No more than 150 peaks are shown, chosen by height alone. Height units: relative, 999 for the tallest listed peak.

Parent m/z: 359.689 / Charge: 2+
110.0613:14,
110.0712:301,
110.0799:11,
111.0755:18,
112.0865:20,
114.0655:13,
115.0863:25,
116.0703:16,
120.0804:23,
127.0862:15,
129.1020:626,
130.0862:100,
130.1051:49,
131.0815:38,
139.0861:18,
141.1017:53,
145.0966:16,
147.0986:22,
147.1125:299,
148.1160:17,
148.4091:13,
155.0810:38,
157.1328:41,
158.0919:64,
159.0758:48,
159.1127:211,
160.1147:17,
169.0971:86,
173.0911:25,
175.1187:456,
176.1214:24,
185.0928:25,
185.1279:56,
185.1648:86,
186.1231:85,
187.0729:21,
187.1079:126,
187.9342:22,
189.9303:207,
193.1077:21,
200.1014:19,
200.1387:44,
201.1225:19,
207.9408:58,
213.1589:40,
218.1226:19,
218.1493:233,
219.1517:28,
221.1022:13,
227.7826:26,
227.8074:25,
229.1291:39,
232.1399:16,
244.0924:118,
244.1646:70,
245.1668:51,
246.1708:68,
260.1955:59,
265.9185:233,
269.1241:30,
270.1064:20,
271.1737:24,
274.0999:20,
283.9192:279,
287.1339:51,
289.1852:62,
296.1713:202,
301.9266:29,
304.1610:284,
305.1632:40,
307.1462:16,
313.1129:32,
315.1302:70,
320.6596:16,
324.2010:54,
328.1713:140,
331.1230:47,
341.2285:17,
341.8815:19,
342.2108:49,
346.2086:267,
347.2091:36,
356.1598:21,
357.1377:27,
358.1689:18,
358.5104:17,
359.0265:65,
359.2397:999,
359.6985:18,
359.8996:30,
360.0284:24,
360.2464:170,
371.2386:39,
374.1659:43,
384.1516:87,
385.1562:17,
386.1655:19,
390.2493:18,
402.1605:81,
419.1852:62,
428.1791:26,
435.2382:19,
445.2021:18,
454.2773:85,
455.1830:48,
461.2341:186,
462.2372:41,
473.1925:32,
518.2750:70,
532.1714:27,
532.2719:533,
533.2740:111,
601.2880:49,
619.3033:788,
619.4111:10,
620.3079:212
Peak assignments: y1-H2O 129.1020, y1-NH3 130.0862, y1-H2O 13C 130.1051, y1 147.1125, y1 13C 148.1160, a2 159.1127, a2 13C 160.1147, b2-H2O 169.0971, b2 187.1079, internal-GAA 200.1014, y2-H2O 200.1387, y2-NH3 201.1225, y2 218.1493, y2 13C 219.1517, internal-ADG 244.0924, y3-H2O 271.1737, y3 289.1852, internal-ADGA 315.1302, internal-SADG 331.1230, y4 346.2086, y4 13C 347.2091, y5 461.2341, y5 13C 462.2372, y6 532.2719, y6 13C 533.2740, y7-H2O 601.2880, y7 619.3033, y7 13C 620.3079
Rank 1: VSADGAAK [0.99]
Modified residues: none; Explained intensity: 43%; Cleavages seen: 7 of 7; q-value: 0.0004; Protein's organism: Mus musculus; Neutral mass: 717.363 Da

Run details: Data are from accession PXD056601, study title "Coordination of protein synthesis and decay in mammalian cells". The material is from Mus musculus. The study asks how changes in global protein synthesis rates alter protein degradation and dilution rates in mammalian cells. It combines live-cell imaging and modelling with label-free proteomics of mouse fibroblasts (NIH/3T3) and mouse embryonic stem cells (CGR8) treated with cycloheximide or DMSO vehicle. The digesting enzyme was trypsin. The measurements used Orbitrap Exploris 480 as the mass spectrometer and HCD for fragmentation.